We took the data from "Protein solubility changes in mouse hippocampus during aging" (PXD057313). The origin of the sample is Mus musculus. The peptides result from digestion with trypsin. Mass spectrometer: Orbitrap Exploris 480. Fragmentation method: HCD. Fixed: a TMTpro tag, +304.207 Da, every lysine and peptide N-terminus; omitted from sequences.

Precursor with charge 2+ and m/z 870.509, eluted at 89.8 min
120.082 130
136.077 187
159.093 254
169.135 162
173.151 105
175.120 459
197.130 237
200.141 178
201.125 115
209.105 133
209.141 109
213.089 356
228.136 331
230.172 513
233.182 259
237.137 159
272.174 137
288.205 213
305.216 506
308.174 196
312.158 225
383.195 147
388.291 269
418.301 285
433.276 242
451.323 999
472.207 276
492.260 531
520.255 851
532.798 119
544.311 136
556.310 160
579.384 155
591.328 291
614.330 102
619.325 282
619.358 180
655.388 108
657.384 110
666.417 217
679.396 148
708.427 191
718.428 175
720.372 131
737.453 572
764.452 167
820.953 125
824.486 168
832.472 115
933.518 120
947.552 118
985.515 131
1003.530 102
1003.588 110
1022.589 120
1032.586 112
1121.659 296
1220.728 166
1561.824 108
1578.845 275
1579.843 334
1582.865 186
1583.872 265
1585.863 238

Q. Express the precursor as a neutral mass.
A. In daltons, 1739.003, from (m/z − 1.00728) × 2.

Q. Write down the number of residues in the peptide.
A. Length: 10 residues.

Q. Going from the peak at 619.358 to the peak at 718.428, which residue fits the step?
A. Taking the difference yields 99.070, in agreement with valine (V), residue mass 99.068.

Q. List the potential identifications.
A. QWVNTVAGEK
Certainty: 0.99

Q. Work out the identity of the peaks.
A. 451.323 y1 +K, 708.427 y4 +AGE, 1022.589 y7 +NTV, 1121.659 y8 +V, 433.276 b1 +Q, 619.358 b2 +W, 718.428 b3 +V, 832.472 b4 +N, 933.518 b5 +T, 1032.586 b6 +V, 159.093 W immonium, 305.216 cleaved tag

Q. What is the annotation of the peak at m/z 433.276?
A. The ion observed at m/z 433.276 is b1. It represents the first residue (Q), charge 1+.